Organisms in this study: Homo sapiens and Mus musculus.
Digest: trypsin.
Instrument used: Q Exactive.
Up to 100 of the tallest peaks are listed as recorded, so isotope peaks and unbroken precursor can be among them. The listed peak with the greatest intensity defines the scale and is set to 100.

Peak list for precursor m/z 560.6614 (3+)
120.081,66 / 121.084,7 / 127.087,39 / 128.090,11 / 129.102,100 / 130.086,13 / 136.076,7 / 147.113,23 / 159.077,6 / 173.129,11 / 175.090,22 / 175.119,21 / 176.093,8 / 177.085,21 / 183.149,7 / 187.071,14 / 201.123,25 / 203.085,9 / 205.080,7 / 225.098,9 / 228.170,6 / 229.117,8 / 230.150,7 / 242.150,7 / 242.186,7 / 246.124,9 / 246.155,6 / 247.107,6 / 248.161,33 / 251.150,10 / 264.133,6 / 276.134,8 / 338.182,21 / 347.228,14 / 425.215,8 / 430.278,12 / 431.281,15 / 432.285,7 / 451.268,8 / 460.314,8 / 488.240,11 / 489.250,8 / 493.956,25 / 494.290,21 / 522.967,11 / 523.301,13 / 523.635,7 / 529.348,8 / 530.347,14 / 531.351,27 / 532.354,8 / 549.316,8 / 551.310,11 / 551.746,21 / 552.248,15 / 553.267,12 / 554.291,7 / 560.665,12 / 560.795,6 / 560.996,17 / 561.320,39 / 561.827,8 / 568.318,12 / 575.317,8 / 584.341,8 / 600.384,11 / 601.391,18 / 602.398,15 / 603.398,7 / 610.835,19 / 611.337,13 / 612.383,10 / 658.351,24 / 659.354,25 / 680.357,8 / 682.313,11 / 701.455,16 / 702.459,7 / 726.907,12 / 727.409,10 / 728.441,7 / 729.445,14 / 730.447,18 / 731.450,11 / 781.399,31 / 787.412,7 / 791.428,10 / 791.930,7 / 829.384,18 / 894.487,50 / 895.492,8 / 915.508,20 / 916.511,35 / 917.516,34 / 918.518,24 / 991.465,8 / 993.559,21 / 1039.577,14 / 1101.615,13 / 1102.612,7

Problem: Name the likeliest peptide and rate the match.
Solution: LSHLKPSSEGLAIVTK
Confidence: 0.99

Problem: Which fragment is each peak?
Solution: {"147.113": "y1", "248.161": "y2", "347.228": "y3", "460.314": "y4", "531.351": "y5", "701.455": "y7", "1101.615": "y11", "551.310": "y11++", "493.956": "y14+++", "522.967": "y15+++", "201.123": "b2", "338.182": "b3", "451.268": "b4", "575.317": "b11++", "610.835": "b12++", "129.102": "y1-H2O", "130.086": "y1-NH3", "230.150": "y2-H2O", "173.129": "a2", "560.665": "p+++", "242.150": "int(GLA)", "494.290": "y14+++ isotope", "523.301": "y15+++ isotope", "523.635": "y15+++ 2nd isotope", "532.354": "y5 isotope", "560.996": "p+++ isotope", "611.337": "b12++ isotope", "702.459": "y7 isotope", "1102.612": "y11 isotope"}